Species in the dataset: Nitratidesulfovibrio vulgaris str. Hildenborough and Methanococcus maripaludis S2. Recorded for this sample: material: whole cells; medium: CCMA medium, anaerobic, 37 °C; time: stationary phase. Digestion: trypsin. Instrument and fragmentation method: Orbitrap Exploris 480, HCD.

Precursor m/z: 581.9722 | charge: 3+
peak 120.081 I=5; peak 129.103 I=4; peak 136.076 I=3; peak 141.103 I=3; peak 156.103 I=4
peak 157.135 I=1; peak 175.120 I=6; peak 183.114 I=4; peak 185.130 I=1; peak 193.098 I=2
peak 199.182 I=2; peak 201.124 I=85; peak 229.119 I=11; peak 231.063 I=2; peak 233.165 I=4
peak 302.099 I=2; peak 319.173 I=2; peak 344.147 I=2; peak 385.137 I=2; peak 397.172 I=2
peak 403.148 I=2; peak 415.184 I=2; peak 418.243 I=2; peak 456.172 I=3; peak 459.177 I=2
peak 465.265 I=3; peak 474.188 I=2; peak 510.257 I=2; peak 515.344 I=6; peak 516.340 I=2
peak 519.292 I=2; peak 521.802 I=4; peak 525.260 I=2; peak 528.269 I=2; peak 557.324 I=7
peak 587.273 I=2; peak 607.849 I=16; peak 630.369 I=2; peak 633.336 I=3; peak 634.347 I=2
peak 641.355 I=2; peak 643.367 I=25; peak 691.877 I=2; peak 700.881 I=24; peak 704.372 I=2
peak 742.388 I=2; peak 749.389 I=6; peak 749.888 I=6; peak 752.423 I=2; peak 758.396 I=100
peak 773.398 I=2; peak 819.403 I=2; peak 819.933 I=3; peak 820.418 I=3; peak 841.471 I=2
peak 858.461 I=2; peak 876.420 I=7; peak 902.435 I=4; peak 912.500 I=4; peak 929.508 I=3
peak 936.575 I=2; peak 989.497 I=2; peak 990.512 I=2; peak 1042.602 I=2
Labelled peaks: 175.120 y1+ +R, 515.344 y4+ +AIR, 630.369 y5+ +D, 465.265 y8++ +AVE, 1042.602 y9+ +L, 521.802 y9++, 557.324 y10++ +A, 607.849 y11++ +T, 643.367 y12++ +A, 700.881 y13++ +D, 758.396 y14++ +D, 229.119 b2+ +DI, 344.147 b3+ +D, 459.177 b4+ +D, 742.388 y6-NH3+, 912.500 y8-NH3+, 691.877 y13-H2O++, 749.389 y14-H2O++, 749.888 y14-NH3++, 201.124 a2+, 157.135 int(AL-CO), 185.130 int(AL), 231.063 int(DD), 302.099 int(DDA), 403.148 int(DDAT), 415.184 int(IDDA)
Likeliest peptide: DIDDATALAVEDAIRR (0.99)
Formula: C72H122N22O28
Error: +8.5 ppm
Intensity explained: 77%
Cleavages seen: 10 of 15
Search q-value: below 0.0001
From protein: 1,4-dihydroxy-6-naphtoate synthase (mqnD, Q727U9)
Protein positions: 190-205
Organism: Nitratidesulfovibrio vulgaris